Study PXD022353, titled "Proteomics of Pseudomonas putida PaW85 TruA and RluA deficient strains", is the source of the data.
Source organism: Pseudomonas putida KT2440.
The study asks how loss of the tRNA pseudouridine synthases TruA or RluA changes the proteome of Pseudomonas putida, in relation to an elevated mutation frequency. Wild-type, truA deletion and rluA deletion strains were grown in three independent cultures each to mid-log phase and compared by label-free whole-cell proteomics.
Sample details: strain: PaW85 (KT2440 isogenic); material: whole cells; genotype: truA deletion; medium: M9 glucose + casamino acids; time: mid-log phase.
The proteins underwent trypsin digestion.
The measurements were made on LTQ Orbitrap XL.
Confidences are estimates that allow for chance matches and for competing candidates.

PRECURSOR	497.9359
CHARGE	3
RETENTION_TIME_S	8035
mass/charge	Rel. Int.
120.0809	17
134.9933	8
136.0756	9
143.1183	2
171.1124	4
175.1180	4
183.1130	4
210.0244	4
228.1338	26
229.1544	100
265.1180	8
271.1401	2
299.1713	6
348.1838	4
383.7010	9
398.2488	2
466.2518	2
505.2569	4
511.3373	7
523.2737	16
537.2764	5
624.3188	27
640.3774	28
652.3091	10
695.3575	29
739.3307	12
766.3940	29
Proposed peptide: RAVALELSDSFGAR
Certainty: very high, 99%
Not ruled out: none in contention
Mods: none | Theoretical neutral mass: 1490.7841 Da | Matched intensity: 30% | Backbone bonds with an ion: 7 of 13 | Source protein: Heme oxygenase (hemO, Q88P48) | Protein positions: 125-138 | Taxon: Pseudomonas putida | Precursor neutral mass: 1490.786 Da | Residues whose order the peaks leave open: R1-A4, S10-A13
Assigned peaks: 175.1180 y1 +R, 537.2764 y5, 652.3091 y6 +D, 739.3307 y7 +S, 398.2488 b4, 511.3373 b5 +L, 640.3774 b6 +E, 624.3188 y12-NH3++, 120.0809 immonium F